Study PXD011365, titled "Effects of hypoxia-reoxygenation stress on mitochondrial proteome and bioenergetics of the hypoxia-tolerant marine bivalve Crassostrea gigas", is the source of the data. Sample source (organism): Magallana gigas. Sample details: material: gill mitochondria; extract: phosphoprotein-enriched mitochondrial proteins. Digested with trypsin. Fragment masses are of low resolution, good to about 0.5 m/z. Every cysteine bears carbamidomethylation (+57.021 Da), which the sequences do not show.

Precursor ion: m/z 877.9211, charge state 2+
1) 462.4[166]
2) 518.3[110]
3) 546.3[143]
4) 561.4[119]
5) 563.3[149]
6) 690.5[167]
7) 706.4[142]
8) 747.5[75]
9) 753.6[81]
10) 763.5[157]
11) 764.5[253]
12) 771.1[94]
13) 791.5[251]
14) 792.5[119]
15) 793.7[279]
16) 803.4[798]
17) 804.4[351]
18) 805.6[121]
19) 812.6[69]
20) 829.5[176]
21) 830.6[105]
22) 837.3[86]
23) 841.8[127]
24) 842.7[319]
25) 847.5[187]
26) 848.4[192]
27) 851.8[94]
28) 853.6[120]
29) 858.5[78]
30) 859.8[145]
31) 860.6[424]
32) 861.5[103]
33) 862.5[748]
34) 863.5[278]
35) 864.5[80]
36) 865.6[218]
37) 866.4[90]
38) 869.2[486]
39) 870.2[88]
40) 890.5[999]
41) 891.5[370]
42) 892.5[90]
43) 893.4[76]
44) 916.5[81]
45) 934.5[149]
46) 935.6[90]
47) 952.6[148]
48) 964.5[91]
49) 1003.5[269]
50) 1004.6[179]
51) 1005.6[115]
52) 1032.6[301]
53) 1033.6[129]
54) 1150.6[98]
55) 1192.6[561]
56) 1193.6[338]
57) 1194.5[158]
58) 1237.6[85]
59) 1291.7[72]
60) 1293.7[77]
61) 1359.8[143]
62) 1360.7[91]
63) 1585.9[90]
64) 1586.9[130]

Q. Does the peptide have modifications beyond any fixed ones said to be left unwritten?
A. Negative.

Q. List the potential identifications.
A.
  YGENVCGIATEVSTVR, very high, 99%

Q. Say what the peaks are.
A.
m/z 462.4: y(4)
m/z 546.3: b(5)-NH3
m/z 561.4: y(5)
m/z 563.3: b(5)
m/z 690.5: y(6)
m/z 706.4: b(6)-NH3
m/z 791.5: y(7)
m/z 792.5: y(7) iso1
m/z 862.5: y(8)
m/z 863.5: y(8) iso1
m/z 869.2: parent-H2O 2+
m/z 893.4: b(8)
m/z 964.5: b(9)
m/z 1032.6: y(10)
m/z 1033.6: y(10) iso1
m/z 1192.6: y(11)
m/z 1193.6: y(11) iso1
m/z 1291.7: y(12)
m/z 1293.7: b(12)

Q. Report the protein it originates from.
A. Peptidase C1A papain C-terminal domain-containing protein (A0A8W8LDC5), residues 300 to 315.

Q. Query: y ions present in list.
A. y4, y5, y6, y7, y8, y10, y11 and y12.

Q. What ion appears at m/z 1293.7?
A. m/z 1293.7 is assigned as b(12), that is, the first 12 residues (YGENVCGIATEV), charge 1+.

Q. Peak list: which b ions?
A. b5, b8, b9 and b12.